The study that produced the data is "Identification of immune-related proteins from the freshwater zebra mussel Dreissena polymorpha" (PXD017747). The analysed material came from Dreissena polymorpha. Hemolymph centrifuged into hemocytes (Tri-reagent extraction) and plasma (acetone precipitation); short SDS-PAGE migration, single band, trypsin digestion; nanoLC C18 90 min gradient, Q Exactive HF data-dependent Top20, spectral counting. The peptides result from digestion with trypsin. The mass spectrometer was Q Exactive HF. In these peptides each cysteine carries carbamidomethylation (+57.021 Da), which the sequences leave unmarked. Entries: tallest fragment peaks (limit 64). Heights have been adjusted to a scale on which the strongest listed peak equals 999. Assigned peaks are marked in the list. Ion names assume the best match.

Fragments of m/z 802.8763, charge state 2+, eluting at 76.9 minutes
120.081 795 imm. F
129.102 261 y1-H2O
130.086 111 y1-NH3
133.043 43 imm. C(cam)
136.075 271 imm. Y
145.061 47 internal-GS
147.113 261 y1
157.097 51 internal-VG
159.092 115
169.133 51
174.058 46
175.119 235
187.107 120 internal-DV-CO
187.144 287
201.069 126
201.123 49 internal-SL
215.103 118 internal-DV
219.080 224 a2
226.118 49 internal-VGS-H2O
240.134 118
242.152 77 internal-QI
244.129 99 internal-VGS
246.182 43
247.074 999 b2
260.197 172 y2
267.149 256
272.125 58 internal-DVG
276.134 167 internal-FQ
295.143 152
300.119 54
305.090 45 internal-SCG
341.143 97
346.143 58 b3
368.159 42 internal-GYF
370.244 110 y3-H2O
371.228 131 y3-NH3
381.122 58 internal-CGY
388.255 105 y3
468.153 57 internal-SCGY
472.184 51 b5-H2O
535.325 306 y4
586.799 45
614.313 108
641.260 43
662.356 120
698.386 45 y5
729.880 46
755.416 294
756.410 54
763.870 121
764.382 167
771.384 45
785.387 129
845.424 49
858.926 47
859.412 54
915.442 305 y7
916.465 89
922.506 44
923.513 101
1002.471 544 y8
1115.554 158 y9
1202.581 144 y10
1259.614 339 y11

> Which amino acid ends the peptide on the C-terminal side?
Lysine (K)

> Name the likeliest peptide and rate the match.
MDVGSLSCGYFQIK (confidence 99%)

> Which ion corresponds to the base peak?
That's b2 at m/z 247.074, in other words the first 2 residues (MD), charge 1+.

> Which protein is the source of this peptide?
lysozyme (DPMN_180272, A0A9D4EFK7), residues 135 to 148; number of other genes with the same peptide: 3.